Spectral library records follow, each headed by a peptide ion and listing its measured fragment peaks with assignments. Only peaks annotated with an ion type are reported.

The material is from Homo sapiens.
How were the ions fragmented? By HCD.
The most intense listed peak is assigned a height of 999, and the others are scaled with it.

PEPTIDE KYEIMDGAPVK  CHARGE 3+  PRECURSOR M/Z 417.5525
129.102 184 y1-H2O+
130.086 86 y1-NH3+
136.075 43 Imm-Y
147.112 250 y1+
172.120 73 y3++
226.118 71 internal GAP
244.092 78 internal DGA
246.181 93 y2+
264.170 53 a2+
274.153 42 b2-H2O+
275.138 54 b2-NH3+
292.164 83 b2+
325.185 32 internal GAPV
325.222 92 y3-H2O+
341.143 70 internal DGAP
343.233 999 y3+
403.196 161 b3-H2O+
406.196 134 internal YEI
414.271 114 y4+
421.207 234 b3+
471.290 530 y5+
506.296 239 a4+
516.281 131 b4-H2O+
534.291 869 b4+
568.308 185 y6-H2O+
586.318 961 y6+
637.341 29 a5+
665.331 121 b5+
699.346 68 y7-H2O+
717.356 100 y7+
837.377 48 b7+
Estimated confidence: 99%

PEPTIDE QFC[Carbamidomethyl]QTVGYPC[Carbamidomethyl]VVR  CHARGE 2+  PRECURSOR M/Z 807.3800
120.081 455 Imm-F
133.043 171 Imm-C(cam)
136.075 217 Imm-Y
173.128 139 internal TV-CO
175.118 279 y1+
201.122 113 internal TV
240.133 70 internal TVG-H2O
248.138 135 a2+
258.122 126 b2-H2O+
258.146 30 internal TVG
259.106 69 b2-NH3+
274.186 38 y2+
276.133 115 b2+
289.095 141 internal C[Carbamidomethyl]Q
372.133 80 internal C[Carbamidomethyl]QT-H2O
390.143 42 internal C[Carbamidomethyl]QT
418.154 32 b3-H2O+
419.136 211 b3-NH3+
436.163 127 b3+
546.210 70 b4-H2O+
613.311 33 y5-NH3+
630.337 730 y5+
648.246 100 b5-NH3+
793.395 173 y6+
798.368 381 precursor-H2O++
798.874 445 precursor-H2O++ 13C
850.419 999 y7+
949.489 323 y8+
1050.537 340 y9+
1178.601 134 y10+
1338.625 145 y11+
Estimated confidence: 99%

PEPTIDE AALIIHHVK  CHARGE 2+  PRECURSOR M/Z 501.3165
110.072 173 Imm-H
115.087 224 a2+
129.103 98 y1-H2O+
130.086 87 y1-NH3+
143.082 261 b2+
147.113 134 y1+
157.134 82 internal AL-CO
185.129 49 internal AL
199.181 317 internal LI-CO
209.140 123 internal HV-CO
227.175 122 internal LI
228.172 23 a3+
237.135 326 internal HV
246.181 118 y2+
247.130 63 internal HH-CO
251.151 106 internal IH
256.166 726 b3+
260.653 29 y4++
275.126 287 internal HH
298.213 52 internal ALI
317.195 110 y5++
341.255 99 a4+
364.234 123 internal IIH
365.232 70 y3-H2O+
369.249 159 b4+
373.737 340 y6++
374.193 73 internal HHV
383.240 620 y3+
388.210 326 internal IHH
430.279 399 y7++
465.798 115 y8++
477.318 50 internal LIIH
482.335 30 b5+
487.277 186 internal IHHV
520.300 580 y4+
591.398 19 a6+
619.393 76 b6+
633.383 999 y5+
728.456 76 a7+
746.466 659 y6+
756.457 99 b7+
855.516 22 b8+
859.548 269 y7+
930.586 19 y8+
Estimated confidence: 99%